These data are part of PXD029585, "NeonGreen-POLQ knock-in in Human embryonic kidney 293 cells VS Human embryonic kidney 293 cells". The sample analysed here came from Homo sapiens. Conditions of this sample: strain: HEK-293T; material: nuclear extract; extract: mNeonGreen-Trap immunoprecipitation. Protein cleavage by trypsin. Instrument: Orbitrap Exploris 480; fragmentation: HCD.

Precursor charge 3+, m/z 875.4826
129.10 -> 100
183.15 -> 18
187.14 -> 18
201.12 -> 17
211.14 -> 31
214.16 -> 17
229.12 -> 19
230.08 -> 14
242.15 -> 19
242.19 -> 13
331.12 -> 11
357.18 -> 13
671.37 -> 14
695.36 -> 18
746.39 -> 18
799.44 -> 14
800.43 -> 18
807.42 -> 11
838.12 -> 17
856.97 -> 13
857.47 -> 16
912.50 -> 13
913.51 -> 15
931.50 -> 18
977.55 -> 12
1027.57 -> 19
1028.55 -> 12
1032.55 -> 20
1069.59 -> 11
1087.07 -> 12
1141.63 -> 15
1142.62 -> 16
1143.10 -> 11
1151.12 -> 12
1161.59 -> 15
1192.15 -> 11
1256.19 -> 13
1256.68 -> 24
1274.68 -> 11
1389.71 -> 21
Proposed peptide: LQVKVTQLDPKEEEVSLQGINTR
Probability: 0.60
Other candidates: none
Interpreted peaks: y14++ at 800.43 | y20++ at 1142.62 | y21++ +V at 1192.15 | y22++ +Q at 1256.19 | b2 +LQ at 242.15 | b16++ at 912.50 | a2 at 214.16 | y22++ 13C at 1256.68